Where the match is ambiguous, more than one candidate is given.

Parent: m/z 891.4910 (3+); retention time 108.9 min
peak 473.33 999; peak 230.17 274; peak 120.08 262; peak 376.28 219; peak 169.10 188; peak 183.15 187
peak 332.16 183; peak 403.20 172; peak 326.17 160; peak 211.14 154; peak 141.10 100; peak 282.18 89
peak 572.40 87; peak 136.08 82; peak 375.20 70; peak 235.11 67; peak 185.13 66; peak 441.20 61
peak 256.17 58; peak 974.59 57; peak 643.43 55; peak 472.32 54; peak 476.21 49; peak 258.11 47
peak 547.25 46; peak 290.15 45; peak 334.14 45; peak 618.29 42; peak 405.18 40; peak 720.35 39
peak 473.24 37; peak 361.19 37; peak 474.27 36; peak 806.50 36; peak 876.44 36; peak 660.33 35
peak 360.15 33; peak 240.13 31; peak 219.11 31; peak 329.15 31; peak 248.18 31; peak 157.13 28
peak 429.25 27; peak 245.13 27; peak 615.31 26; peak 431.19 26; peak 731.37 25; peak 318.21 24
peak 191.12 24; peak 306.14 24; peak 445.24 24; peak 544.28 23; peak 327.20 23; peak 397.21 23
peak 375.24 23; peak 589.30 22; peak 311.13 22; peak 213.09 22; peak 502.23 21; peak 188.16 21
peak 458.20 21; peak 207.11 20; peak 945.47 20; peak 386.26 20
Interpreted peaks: immonium F at 120.08, immonium Y at 136.08, internal AP-CO at 141.10, a(2) at 157.13, internal AP at 169.10, internal PI-CO at 183.15, b(2) at 185.13, internal AF-CO at 191.12, internal AY-CO at 207.11, internal PI at 211.14, internal DP at 213.09, internal AF at 219.11, whole tag at 230.17, internal AY at 235.11, internal APA at 240.13, internal FP at 245.13, b(3) at 256.17, internal ADA at 258.11, internal PLA at 282.18, internal AAF at 290.15, internal AYA at 306.14, internal DPI at 326.17, internal ADAA at 329.15, internal PAY at 332.16, internal FAD at 334.14, internal DFP at 360.15, internal AAFA at 361.19, y(1) at 376.28, internal APAY at 403.20, internal AFAD at 405.18, internal FPLA at 429.25, internal DPID at 441.20, internal PIDF at 473.24, y(2) at 473.33, b(5) at 474.27, y(3) at 572.40, b(6) at 589.30, y(4) at 643.43, b(7) at 660.33, b(8) at 731.37, y(5) at 806.50, b(10) at 945.47, y(7) at 974.59
Best candidate: IAAFADAAVDPIDFPLAPAYAVPK[+229.1629]
Chance of being right: 99%
Modifications: a TMT 6/10/11-plex tag on K24; Error: +1.8 ppm; Explained intensity: 86%; Backbone bonds with an ion: 13 of 23; Protein: Acetyl-CoA acetyltransferase, mitochondrial (Acat1, Q8QZT1); Protein's organism: Mus musculus; Observed mass: 2671.451 Da

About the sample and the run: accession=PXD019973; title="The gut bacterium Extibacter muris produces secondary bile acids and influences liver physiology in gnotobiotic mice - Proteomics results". Derived from Mus musculus. Sample conditions: material: liver. Protease used: trypsin. The instrument in this experiment was Q Exactive HF.